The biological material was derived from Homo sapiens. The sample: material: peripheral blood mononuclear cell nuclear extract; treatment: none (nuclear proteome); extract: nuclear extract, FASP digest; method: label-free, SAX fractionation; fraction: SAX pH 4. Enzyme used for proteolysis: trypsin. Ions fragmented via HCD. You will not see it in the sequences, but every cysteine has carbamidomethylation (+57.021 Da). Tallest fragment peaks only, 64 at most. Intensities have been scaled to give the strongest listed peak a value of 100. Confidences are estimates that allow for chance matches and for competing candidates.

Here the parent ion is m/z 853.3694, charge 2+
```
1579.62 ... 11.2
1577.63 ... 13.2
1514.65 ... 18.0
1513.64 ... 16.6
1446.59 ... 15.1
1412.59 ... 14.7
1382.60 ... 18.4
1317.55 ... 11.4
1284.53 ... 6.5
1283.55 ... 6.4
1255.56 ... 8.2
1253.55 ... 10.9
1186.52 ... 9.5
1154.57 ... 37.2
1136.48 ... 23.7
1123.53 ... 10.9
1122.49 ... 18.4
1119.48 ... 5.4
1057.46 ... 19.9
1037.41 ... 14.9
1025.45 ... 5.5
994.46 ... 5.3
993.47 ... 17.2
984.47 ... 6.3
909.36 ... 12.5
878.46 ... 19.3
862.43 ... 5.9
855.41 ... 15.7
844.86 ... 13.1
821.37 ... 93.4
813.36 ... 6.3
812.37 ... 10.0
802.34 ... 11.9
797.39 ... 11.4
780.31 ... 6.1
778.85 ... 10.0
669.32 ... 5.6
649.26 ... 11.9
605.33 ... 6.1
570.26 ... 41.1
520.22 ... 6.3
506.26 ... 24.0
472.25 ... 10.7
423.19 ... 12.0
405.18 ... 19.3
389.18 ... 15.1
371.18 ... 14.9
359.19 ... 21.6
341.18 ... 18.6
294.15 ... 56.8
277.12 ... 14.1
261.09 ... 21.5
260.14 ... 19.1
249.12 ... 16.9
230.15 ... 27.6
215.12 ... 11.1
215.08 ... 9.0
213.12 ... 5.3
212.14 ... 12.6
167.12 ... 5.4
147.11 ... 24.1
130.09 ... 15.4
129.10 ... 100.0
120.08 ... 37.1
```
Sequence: KMEMEMEQVFEM(ox)K, secure, 99%
Error: +0.7 ppm
Explained intensity: 76%
Backbone bonds with an ion: 12 of 12
Protein match: Septin-7 (SEPTIN7, Q16181)
Residues: 352-364
Organism: Homo sapiens
Neutral mass: 1704.724 Da
Annotated peaks:
```
1579.62 ... 11.2 unknown
1577.63 ... 13.2 y12
1514.65 ... 18.0 y12-CH4SO isotope
1513.64 ... 16.6 y12-CH4SO
1446.59 ... 15.1 y11
1412.59 ... 14.7 b11
1382.60 ... 18.4 y11-CH4SO
1317.55 ... 11.4 y10
1284.53 ... 6.5 unknown
1283.55 ... 6.4 b10
1255.56 ... 8.2 a10
1253.55 ... 10.9 y10-CH4SO
1186.52 ... 9.5 y9
1154.57 ... 37.2 unknown
1136.48 ... 23.7 b9
1123.53 ... 10.9 unknown
1122.49 ... 18.4 unknown
1119.48 ... 5.4 unknown
1057.46 ... 19.9 y8
1037.41 ... 14.9 b8
1025.45 ... 5.5 unknown
994.46 ... 5.3 unknown
993.47 ... 17.2 y8-CH4SO
984.47 ... 6.3 unknown
909.36 ... 12.5 b7
878.46 ... 19.3 unknown
862.43 ... 5.9 y7-CH4SO
855.41 ... 15.7 unknown
844.86 ... 13.1 precursor-NH3++
821.37 ... 93.4 precursor-CH4SO++
813.36 ... 6.3 unknown
812.37 ... 10.0 unknown
802.34 ... 11.9 unknown
797.39 ... 11.4 y6
780.31 ... 6.1 b6
778.85 ... 10.0 unknown
669.32 ... 5.6 y5
649.26 ... 11.9 b5
605.33 ... 6.1 y5-CH4SO
570.26 ... 41.1 y4
520.22 ... 6.3 b4
506.26 ... 24.0 y4-CH4SO
472.25 ... 10.7 unknown
423.19 ... 12.0 y3
405.18 ... 19.3 y3-H2O
389.18 ... 15.1 b3
371.18 ... 14.9 b3-H2O
359.19 ... 21.6 y3-CH4SO
341.18 ... 18.6 unknown
294.15 ... 56.8 y2
277.12 ... 14.1 y2-NH3
261.09 ... 21.5 internal ME
260.14 ... 19.1 b2
249.12 ... 16.9 unknown
230.15 ... 27.6 y2-CH4SO
215.12 ... 11.1 unknown
215.08 ... 9.0 unknown
213.12 ... 5.3 unknown
212.14 ... 12.6 unknown
167.12 ... 5.4 unknown
147.11 ... 24.1 y1
130.09 ... 15.4 y1-NH3
129.10 ... 100.0 y1-H2O
120.08 ... 37.1 imm. F
```